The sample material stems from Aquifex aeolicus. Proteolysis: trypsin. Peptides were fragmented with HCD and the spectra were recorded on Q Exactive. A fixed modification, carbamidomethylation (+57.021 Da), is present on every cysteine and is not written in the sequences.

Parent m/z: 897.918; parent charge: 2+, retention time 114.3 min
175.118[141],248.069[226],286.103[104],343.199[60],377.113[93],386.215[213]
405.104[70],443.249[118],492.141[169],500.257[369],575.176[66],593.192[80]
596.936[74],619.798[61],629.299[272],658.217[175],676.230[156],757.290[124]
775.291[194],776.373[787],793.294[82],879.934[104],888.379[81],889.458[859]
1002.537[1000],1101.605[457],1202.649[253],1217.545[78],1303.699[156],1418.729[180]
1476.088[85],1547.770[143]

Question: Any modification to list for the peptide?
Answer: Negative.

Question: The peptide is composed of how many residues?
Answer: 15 residues long.

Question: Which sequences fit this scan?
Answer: SCEDTTVILFENPNR
Estimated confidence: high

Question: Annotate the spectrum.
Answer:
ion	m/z
y1	175.118
b2	248.069
b3	377.113
y3	386.215
b4	492.141
y4	500.257
b5-H2O	575.176
b5	593.192
y5	629.299
b6-H2O	676.230
b7-H2O	775.291
y6	776.373
b7	793.294
b8-H2O	888.379
y7	889.458
y8	1002.537
y9	1101.605
y10	1202.649
y11	1303.699
y12	1418.729
y13	1547.770